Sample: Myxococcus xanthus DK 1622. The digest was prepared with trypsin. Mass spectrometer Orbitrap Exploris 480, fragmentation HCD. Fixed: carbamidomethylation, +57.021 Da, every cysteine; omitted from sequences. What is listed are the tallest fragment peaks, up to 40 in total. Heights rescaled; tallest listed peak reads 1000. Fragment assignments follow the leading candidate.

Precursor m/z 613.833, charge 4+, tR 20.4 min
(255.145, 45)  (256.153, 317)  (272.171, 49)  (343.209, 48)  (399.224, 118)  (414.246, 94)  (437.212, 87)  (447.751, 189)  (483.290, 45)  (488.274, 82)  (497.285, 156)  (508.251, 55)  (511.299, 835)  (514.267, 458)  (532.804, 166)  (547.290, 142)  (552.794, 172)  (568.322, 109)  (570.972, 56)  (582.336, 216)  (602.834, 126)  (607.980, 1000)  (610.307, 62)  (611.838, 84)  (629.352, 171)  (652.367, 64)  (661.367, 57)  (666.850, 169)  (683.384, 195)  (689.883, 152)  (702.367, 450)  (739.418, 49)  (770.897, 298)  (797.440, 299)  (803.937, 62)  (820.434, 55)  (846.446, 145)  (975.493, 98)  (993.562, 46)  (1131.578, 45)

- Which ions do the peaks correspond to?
  272.171 y2 +PR, 343.209 y3 +A, 414.246 y4 +A, 511.299 y5 +P, 256.153 y5(2+), 582.336 y6 +A, 683.384 y7 +T, 846.446 y8 +Y, 975.493 y9 +E, 1131.578 y11 +GV, 629.352 b6, 797.440 b8 +PA, 399.224 b8(2+), 447.751 b9(2+) +P, 993.562 b10 +V, 497.285 b10(2+), 532.804 b11(2+) +A, 568.322 b12(2+) +A, 611.838 b13(2+) +S, 661.367 b14(2+) +V, 689.883 b15(2+) +G, 739.418 b16(2+) +V, 803.937 b17(2+) +E, 255.145 y2-NH3, 488.274 b10-H2O(2+), 602.834 b13-H2O(2+), 652.367 b14-H2O(2+)

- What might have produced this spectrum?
  IVHHAAPAPVAASVGVEYTAPAAPR
Chance of being right: 99%

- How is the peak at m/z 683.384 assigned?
  That's y7 at m/z 683.384, in other words the last 7 residues (TAPAAPR), charge 1+.

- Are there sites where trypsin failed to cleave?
  The peptide contains none.

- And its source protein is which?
  Biotin carboxyl carrier protein of acetyl-CoA carboxylase (accB, Q1D0B8), residues 72 to 96.